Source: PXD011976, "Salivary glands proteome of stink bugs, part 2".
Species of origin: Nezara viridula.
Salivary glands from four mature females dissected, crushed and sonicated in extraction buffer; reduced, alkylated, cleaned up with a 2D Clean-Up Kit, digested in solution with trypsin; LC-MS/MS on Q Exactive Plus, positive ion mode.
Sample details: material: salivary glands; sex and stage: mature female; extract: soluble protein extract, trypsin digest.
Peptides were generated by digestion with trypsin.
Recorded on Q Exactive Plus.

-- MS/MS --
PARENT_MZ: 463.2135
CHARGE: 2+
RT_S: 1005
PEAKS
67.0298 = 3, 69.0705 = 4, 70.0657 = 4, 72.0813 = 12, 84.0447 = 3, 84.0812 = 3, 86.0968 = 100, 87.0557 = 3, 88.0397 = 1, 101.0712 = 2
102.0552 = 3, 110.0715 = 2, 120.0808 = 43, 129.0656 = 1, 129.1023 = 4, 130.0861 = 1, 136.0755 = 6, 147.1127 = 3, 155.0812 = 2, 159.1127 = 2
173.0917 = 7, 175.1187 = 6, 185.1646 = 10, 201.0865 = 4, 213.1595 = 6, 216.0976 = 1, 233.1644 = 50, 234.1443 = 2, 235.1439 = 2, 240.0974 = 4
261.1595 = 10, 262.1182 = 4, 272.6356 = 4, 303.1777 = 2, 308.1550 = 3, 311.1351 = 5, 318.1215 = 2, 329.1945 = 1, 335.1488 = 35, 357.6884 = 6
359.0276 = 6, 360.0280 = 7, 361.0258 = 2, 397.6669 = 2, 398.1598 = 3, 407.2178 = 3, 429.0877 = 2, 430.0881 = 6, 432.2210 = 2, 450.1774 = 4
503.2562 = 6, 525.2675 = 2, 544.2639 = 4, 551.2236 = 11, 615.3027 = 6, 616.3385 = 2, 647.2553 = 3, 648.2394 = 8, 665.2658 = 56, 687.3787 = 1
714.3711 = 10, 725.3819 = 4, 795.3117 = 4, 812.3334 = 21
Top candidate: IFNTDC(cam)R, near certain
Theoretical neutral mass: 924.4124 Da
Precursor error: +0.1 ppm
Source protein: Coatomer subunit beta (NEZAVI_LOCUS3390, A0A9P0H072)
Residues: 657-663
Taxon: Nezara viridula
Residues whose order the peaks leave open: none
Labelled peaks:
| m/z | ion |
|---|---|
| 86.0968 | immonium L/I |
| 87.0557 | immonium N |
| 88.0397 | immonium D |
| 120.0808 | immonium F |
| 175.1187 | y1 |
| 216.0976 | int(NT) |
| 233.1644 | a2 |
| 261.1595 | b2 |
| 262.1182 | int(FN) |
| 318.1215 | y2-NH3 |
| 335.1488 | y2 |
| 397.6669 | y6-H2O++ |
| 398.1598 | y6-NH3++ |
| 450.1774 | y3 |
| 551.2236 | y4 |
| 647.2553 | y5-H2O |
| 648.2394 | y5-NH3 |
| 665.2658 | y5 |
| 795.3117 | y6-NH3 |
| 812.3334 | y6 |